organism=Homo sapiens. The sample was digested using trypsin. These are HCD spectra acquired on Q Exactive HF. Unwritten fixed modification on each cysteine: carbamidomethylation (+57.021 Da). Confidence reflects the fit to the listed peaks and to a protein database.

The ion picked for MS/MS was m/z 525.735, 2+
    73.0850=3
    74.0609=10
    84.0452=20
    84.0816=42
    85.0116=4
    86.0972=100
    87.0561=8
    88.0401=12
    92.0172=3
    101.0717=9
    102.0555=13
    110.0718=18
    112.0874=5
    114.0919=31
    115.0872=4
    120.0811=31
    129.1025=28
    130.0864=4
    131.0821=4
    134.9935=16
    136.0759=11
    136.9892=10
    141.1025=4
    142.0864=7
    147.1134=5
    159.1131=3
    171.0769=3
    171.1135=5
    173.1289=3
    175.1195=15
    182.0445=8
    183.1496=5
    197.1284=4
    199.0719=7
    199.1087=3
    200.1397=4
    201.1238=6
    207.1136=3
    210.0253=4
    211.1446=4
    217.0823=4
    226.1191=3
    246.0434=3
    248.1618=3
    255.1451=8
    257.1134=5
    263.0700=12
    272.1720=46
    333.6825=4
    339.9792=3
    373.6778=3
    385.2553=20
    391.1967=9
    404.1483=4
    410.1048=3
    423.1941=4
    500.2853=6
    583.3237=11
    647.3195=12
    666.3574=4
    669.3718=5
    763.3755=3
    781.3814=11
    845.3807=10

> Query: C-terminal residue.
R (arginine).

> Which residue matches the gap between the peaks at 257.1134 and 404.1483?
The match is methionine (M) with oxidation: gap 147.0349, residue mass 147.0354.

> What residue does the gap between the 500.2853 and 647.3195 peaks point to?
The gap amounts to 147.0342; the matching residue is methionine (M) with oxidation at residue mass 147.0354.

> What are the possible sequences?
[+42.0106]-VDM[+15.9949]M[+15.9949]DLPR
Estimated probability: 0.99
Other contenders: none

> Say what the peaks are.
86.0972	L/I immonium
88.0401	D immonium
112.0874	R-17 immonium
114.0919	a1
142.0864	b1
175.1195	y1
255.1451	y2-17
257.1134	b2
272.1720	y2
385.2553	y3
404.1483	b3
410.1048	int. DM[+15.9949]M[+15.9949]
500.2853	y4
583.3237	y5-64
647.3195	y5
845.3807	y7-64

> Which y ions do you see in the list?
y1, y2, y3, y4 and y5.